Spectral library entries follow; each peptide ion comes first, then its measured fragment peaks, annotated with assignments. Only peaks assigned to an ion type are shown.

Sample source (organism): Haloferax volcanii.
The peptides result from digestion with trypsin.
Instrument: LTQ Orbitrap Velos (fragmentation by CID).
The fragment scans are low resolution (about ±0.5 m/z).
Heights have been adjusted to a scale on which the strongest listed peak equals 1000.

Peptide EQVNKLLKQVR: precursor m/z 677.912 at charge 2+
240.11	152 = b2-H2O+;
274.22	245 = y2+;
402.30	261 = y3+;
443.23	138 = a4+ or y7++;
530.49	219 = y4+;
549.63	307 = y9++;
599.45	157 = b5+;
643.54	775 = y5+;
694.52	202 = b6-H2O+;
712.47	94 = b6+;
756.67	1000 = y6+;
757.79	284 = y6+ iso1;
935.68	147 = b8-H2O+;
998.78	263 = y8+
Confidence: 0.99